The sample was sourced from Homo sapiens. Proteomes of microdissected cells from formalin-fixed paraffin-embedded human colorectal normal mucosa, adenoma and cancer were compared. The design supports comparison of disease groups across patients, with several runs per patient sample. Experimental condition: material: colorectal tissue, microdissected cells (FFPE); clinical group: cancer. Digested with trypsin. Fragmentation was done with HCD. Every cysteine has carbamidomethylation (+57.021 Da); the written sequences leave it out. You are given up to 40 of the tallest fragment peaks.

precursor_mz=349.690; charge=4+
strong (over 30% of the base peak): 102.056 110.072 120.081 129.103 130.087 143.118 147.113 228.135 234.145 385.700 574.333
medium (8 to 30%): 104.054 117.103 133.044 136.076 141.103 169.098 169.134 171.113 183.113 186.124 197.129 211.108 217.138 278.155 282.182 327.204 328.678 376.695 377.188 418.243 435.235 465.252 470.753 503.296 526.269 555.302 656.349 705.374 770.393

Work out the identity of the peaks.
y1 at 147.11, y3 at 418.24, y4 at 555.30, y4(2+) at 278.16, y5 at 656.35, y5(2+) at 328.68, y6 at 770.39, y6(2+) at 385.70, y7(2+) at 435.24, y8(2+) at 470.75, b2 at 228.14, b3 at 327.20, y1-H2O at 129.10, y1-NH3 at 130.09, y6-H2O(2+) at 376.70, y6-NH3(2+) at 377.19, y9-H2O(2+) at 526.27, b2-NH3 at 211.11, int(AV-CO) at 143.12, int(AV) at 171.11, immonium E at 102.06, immonium H at 110.07

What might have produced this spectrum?
1. LNVEAVNTHRDK 99%

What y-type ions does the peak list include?
y1, y3, y4, y5, y6, y7 and y8.